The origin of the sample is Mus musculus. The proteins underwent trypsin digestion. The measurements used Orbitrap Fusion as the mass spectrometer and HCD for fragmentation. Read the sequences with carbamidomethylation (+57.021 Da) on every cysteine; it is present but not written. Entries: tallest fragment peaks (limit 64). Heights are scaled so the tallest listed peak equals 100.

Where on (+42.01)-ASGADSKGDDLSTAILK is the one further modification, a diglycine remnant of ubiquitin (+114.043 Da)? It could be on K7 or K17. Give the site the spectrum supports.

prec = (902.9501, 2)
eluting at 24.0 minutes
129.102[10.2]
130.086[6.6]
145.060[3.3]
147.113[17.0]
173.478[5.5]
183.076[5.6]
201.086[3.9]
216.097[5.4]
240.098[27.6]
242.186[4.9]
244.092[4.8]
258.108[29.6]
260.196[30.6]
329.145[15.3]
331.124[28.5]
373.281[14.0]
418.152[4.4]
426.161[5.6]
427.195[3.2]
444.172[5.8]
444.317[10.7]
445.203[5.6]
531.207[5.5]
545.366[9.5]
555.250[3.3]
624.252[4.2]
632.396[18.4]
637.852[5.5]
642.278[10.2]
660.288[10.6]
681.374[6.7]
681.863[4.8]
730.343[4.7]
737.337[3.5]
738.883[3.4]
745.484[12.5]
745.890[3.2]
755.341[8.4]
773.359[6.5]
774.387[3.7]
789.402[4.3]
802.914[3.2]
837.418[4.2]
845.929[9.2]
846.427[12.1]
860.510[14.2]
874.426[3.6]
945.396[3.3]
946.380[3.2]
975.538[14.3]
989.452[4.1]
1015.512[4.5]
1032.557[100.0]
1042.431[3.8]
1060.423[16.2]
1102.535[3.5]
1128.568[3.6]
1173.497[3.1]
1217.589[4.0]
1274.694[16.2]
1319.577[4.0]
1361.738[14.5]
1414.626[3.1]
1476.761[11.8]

Fits K7, not K17: y2 at 260.196, y6 at 632.396 and y10 at 1032.557. site: K7 | peptide: (+42.01)-ASGADSK(+114.04)GDDLSTAILK.

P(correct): 0.99
Peak assignments:
1032.557 → y10
260.196 → y2
258.108 → b3
331.124 → int SGAD
240.098 → b3-H2O
632.396 → y6
147.113 → y1
1060.423 → b10
1274.694 → y11
329.145 → b4
1361.738 → y12
975.538 → y9
860.510 → y8
373.281 → y3
745.484 → y7
846.427 → y16²⁺
1476.761 → y13
444.317 → y4
129.102 → y1-H2O
545.366 → y5
755.341 → b7-H2O
681.374 → y12²⁺
130.086 → y1-NH3
773.359 → b15²⁺
444.172 → b5
426.161 → b5-H2O
445.203 → int DSK(+114.04)
183.076 → b2-H2O
531.207 → b6
637.852 → y11²⁺
216.097 → int SGA
242.186 → y2-H2O
244.092 → int GAD
837.418 → y16-H2O²⁺
201.086 → b2
738.883 → y13²⁺
145.060 → int SG
945.396 → b9
802.914 → y15²⁺
427.195 → int DSK(+114.04)-H2O
1414.626 → b14-H2O
1173.497 → b11